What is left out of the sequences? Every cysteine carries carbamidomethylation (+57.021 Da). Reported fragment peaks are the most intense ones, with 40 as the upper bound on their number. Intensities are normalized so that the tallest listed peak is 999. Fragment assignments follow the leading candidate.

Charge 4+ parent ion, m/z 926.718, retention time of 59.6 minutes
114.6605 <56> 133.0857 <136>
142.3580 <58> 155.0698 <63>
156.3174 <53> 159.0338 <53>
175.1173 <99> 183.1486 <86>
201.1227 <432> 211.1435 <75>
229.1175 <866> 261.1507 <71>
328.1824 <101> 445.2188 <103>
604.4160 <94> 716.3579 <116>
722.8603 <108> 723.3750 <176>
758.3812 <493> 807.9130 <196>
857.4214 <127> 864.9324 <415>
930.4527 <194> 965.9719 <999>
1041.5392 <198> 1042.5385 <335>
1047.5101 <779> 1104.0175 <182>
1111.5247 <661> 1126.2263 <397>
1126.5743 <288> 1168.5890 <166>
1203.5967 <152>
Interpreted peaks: 175.1173 (y1 +R), 722.8603 (y13²⁺), 758.3812 (y14²⁺ +A), 807.9130 (y15²⁺ +V), 864.9324 (y16²⁺ +N), 930.4527 (y17²⁺ +M), 965.9719 (y18²⁺ +A), 1047.5101 (y19²⁺ +Y), 1111.5247 (y20²⁺ +Q), 1203.5967 (y22²⁺ +AI), 229.1175 (b2 +DL), 328.1824 (b3 +V), 201.1227 (a2), 183.1486 (int PL-CO), 211.1435 (int PL)
Plausible peptides:
- DLVPLAQGTMTGLAIQYAMNVAFSVAEGARPPEER picked at isotope +1 [probable]
Chemical formula: C162H260N44O51S2 | Theoretical neutral mass: 3701.8546 Da | Share of listed intensity explained: 68% | Bond coverage: 12 of 34 | Protein match: Matrilin-4 (MATN4, O95460)

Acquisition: The analysed material came from Homo sapiens. The peptides result from digestion with trypsin. Note that fragmentation was by HCD.